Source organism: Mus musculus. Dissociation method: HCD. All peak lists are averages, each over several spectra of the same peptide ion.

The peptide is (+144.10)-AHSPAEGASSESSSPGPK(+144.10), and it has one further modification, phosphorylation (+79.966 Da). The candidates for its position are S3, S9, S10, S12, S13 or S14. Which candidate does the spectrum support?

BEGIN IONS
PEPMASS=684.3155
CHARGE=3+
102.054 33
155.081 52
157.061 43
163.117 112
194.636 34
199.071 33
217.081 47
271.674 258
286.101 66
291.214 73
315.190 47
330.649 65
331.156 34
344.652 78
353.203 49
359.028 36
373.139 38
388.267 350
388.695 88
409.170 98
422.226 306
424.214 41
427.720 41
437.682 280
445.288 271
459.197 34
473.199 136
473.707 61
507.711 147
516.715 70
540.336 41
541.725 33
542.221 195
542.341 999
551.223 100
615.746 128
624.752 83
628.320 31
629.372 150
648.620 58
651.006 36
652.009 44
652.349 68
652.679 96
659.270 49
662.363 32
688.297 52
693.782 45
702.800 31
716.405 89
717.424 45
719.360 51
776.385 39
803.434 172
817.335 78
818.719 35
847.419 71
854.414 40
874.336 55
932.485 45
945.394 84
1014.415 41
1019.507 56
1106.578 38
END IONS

Judged by b6++ at 409.170, b7++ at 437.682 and b8++ at 473.199, the fit is to S3 and not to S9. It is S3, and not S10, that fits b6++ at 409.170, b7++ at 437.682 and b8++ at 473.199. ion(s): b7++ at 437.682, b8++ at 473.199 and y7 at 803.434 | fits: S3 | does not fit: S12. With the modification at S3, the peptide reads (+144.10)-AHS(+79.97)PAEGASSESSSPGPK(+144.10).

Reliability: high, 99%
Labelled peaks: y1 at 291.214, y2 at 388.267, y2++ at 194.636, y3 at 445.288, y4 at 542.341, y4++ at 271.674, y5 at 629.372, y5++ at 315.190, y6 at 716.405, y7 at 803.434, y8 at 932.485, y9 at 1019.507, b2 at 353.203, b5 at 688.297, b5++ at 344.652, b6 at 817.335, b6++ at 409.170, b7++ at 437.682, b8 at 945.394, b8++ at 473.199, b9++ at 516.715, b11++ at 624.752, b3-H3PO4 at 422.226, b6-H3PO4 at 719.360, b7-H3PO4 at 776.385, b7-H3PO4++ at 388.695, b8-H3PO4 at 847.419, b8-H3PO4++ at 424.214, b9-H2O at 1014.415, b9-H2O++ at 507.711, b10-H2O++ at 551.223, b11-H2O++ at 615.746, b12-H2O++ at 659.270, int(PG) at 155.081, int(SE-H2O) at 199.071, int(SE) at 217.081, Imm-E at 102.054, b8++ iso1 at 473.707